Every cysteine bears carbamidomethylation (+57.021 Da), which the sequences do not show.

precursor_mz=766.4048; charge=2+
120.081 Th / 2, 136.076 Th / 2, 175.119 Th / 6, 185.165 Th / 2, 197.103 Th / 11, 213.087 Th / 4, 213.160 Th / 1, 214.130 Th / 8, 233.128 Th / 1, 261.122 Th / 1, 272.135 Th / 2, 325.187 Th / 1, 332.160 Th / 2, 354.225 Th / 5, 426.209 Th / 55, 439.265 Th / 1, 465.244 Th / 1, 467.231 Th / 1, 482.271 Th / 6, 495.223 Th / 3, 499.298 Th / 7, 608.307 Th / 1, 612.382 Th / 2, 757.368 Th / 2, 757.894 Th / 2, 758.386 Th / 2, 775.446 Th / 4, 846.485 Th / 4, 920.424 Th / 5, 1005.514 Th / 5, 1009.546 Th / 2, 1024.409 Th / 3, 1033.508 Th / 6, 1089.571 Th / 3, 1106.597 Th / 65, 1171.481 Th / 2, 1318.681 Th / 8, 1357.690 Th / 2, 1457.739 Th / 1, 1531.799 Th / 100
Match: GRPDPYAYIPLNR (very high)
Modified residues: none
Mass error: +0.5 ppm
Explained intensity: 94%
Bond coverage: 8 of 12
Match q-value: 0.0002
Observed mass: 1530.795 Da
What each peak is:
m/z 175.119: y1
m/z 499.298: y4
m/z 612.382: y5
m/z 775.446: y6
m/z 846.485: y7
m/z 1009.546: y8
m/z 1106.597: y9
m/z 1318.681: y11
m/z 214.130: b2
m/z 426.209: b4
m/z 757.368: b7
m/z 920.424: b8
m/z 1033.508: b9
m/z 1357.690: b12
m/z 272.135: y2-NH3
m/z 482.271: y4-NH3
m/z 1089.571: y9-NH3
m/z 1457.739: y12-NH3
m/z 197.103: b2-NH3
m/z 1005.514: a9
m/z 757.894: precursor-NH3 2+
m/z 1531.799: precursor
m/z 213.087: internal PD
m/z 233.128: internal PY-CO
m/z 261.122: internal PY
m/z 325.187: internal PLN
m/z 332.160: internal PYA
m/z 495.223: internal PYAY
m/z 608.307: internal PYAYI
m/z 136.076: immonium Y

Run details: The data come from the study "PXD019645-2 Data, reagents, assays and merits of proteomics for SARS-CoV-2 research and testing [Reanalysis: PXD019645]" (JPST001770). Proteins were subjected to digestion with trypsin. The mass spectrometer was Orbitrap Fusion Lumos.